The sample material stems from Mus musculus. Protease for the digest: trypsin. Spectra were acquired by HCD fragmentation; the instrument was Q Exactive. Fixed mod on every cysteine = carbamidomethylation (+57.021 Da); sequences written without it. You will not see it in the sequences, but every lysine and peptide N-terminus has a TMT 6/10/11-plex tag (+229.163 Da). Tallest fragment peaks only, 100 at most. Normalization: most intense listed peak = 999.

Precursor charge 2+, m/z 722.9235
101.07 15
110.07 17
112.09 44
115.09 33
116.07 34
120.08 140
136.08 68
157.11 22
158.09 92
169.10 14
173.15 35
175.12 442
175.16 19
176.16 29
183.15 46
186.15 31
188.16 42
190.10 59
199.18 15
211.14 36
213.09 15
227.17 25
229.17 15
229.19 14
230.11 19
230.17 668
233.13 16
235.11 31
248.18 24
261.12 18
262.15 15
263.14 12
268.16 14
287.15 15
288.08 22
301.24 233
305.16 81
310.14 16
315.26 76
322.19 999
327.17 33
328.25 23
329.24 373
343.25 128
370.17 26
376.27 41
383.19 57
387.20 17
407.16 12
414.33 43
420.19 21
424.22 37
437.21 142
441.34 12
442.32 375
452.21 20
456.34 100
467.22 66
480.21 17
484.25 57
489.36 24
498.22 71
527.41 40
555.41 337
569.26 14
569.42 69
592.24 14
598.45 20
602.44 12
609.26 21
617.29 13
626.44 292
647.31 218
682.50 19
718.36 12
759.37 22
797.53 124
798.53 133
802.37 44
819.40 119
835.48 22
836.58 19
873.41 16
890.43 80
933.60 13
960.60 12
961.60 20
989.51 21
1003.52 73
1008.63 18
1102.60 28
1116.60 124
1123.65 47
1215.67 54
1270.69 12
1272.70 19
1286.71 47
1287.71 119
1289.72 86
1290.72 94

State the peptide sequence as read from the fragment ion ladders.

Neutral mass 1443.832 Da (precursor m/z 722.9235, 2+).

The y ions, taken from the C-terminus, build up from water plus a proton (19.018):
y1 175.12: +156.10 = R
y2 322.19: +147.07 = F
y3 437.21: +115.02 = D
y5 609.26: +172.05 = a gap that fits D + G (order open)
y7 819.40: +210.14 = a gap that fits L/I + P (order open)
y8 890.43: +71.03 = A
y9 1003.52: +113.09 = L/I
y10 1116.60: +113.08 = L/I
MH+ minus the last y ion: 328.24 = V with the terminal +229.16

b series | from N-terminus | start H+ (1.007):
b1 329.24: +328.23 = V with the terminal +229.16
b2 442.32: +113.08 = L/I
b3 555.41: +113.09 = L/I
b4 626.44: +71.03 = A
b6 836.58: +210.14 = a gap that fits L/I + P (order open)
b8 1008.63: +172.05 = a gap that fits D + G (order open)
b9 1123.65: +115.02 = D
From the final b ion to the full peptide (MH+, water subtracted): 303.18 = a gap that fits F + R (order open)

Reading, N- to C-terminus: VLLA(210.14 Da)(172.05 Da)DFR (unresolved stretches are given as masses). Read L as L or I.

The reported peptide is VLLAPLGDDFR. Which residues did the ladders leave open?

210.14: PL, 210.137 by calculation
172.05: GD, 172.048 by calculation
Calculated mass 1443.829 Da; observed 1443.832 Da.

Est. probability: 99%
What each peak is:
112.09: immonium R-NH3
120.08: immonium F
157.11: y1-H2O+
158.09: y1-NH3+
169.10: int(AP)
175.12: y1+
183.15: int(PL-CO)
199.18: int(LL-CO)
211.14: int(PL)
227.17: int(LL)
230.17: cleaved tag
268.16: int(PLG)
288.08: int(GDD)
301.24: a1+
305.16: y2-NH3+
322.19: y2+
329.24: b1+
383.19: int(PLGD)
414.33: a2+
420.19: y3-NH3+
437.21: y3+
442.32: b2+
498.22: int(PLGDD)
527.41: a3+
555.41: b3+
592.24: y5-NH3+
598.45: a4+
609.26: y5+
626.44: b4+
802.37: y7-NH3+
819.40: y7+
836.58: b6+
873.41: y8-NH3+
890.43: y8+
1003.52: y9+
1008.63: b8+
1116.60: y10+
1123.65: b9+